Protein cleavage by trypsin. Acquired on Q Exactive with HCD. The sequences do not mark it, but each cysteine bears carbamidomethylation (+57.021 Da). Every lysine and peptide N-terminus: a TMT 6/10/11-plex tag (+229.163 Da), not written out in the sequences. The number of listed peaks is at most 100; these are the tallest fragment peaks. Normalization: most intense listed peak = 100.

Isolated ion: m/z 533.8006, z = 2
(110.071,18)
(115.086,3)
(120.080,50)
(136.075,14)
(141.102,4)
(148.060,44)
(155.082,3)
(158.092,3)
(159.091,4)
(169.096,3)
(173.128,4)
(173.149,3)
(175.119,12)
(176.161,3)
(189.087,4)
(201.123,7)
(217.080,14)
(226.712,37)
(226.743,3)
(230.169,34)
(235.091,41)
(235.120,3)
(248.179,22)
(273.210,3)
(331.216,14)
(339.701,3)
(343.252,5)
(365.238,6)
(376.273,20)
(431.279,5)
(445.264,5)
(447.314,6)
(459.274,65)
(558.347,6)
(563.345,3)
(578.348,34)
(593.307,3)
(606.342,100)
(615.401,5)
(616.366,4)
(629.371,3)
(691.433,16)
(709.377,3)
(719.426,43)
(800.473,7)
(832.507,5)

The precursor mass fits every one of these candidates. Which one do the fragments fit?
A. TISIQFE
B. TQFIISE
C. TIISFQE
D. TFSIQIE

The answer is B.

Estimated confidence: 0.99
Fragment matches:
120.08 → imm(F)
148.06 → y_1
173.13 → internal IS-CO
201.12 → internal IS
217.08 → y_2-H2O
230.17 → cleaved tag
235.09 → y_2
331.22 → b_1
431.28 → a_2
459.27 → b_2
578.35 → a_3
606.34 → b_3
691.43 → a_4
719.43 → b_4
832.51 → b_5